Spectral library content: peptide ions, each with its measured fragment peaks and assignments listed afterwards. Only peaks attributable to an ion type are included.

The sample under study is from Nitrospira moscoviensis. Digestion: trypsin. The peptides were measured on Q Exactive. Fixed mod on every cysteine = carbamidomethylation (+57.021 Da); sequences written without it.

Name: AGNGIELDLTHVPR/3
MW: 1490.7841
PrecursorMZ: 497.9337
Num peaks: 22
110.071 508 imm H
129.066 515 b2
175.119 679 y1
226.082 125 b3-NH3
229.093 268 GNG internal
254.650 241 y4²⁺
272.170 999 y2
300.125 132 b4
305.174 129 y5²⁺
338.178 164 THV internal
361.716 188 y6²⁺
371.237 518 y3
419.233 147 y7²⁺
475.768 260 y8²⁺
508.296 839 y4
531.287 381 y9-H2O²⁺
540.292 375 y9²⁺
609.345 552 y5
722.423 504 y6
837.456 561 y7
950.524 434 y8
1079.562 345 y9
Estimated confidence: 99%

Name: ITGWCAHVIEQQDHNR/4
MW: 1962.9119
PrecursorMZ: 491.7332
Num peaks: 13
158.091 191 y1-NH3
159.090 648 imm W
175.118 999 y1
187.143 210 a2
215.137 200 b2
272.134 143 y2-NH3
289.160 190 y2
369.132 245 CAH internal
426.215 471 y3
541.245 255 y4
753.844 156 y12²⁺
797.364 198 y6
1039.486 306 y8
Estimated confidence: 99%